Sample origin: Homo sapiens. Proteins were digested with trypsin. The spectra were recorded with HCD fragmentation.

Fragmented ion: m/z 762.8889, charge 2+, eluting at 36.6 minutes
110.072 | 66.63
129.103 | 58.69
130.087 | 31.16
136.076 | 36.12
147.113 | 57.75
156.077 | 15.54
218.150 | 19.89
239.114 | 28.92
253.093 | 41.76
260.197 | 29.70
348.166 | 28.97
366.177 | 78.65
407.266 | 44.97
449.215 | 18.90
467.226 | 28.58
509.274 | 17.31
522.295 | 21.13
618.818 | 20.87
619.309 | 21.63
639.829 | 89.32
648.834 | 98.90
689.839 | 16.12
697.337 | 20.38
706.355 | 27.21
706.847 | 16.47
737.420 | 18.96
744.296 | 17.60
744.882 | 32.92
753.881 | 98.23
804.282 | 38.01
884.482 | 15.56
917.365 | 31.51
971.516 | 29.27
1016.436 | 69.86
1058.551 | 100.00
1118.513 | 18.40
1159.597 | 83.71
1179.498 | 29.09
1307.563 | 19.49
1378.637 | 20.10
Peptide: LDHTSSFSKDFLK, 0.99
PTMs: none
Monoisotopic mass: 1523.7620 Da
Precursor error: +0.8 ppm
Bonds covered: 11 of 12
Source protein: Protein phosphatase Slingshot homolog 1 (SSH1, Q8WYL5)
Location: 905-917
Marked peaks: 110.072 (H immonium), 129.103 (y1-H2O), 130.087 (y1-NH3), 147.113 (y1), 239.114 (int HT), 253.093 (int DH), 260.197 (y2), 348.166 (b3-H2O), 366.177 (b3), 407.266 (y3), 449.215 (b4-H2O), 467.226 (b4), 522.295 (y4), 639.829 (y11-H2O++), 648.834 (y11++), 689.839 (b12++), 697.337 (y12-H2O++), 706.355 (y12++), 737.420 (y6), 753.881 (precursor-H2O++), 884.482 (y7), 971.516 (y8), 1058.551 (y9), 1118.513 (b10), 1159.597 (y10)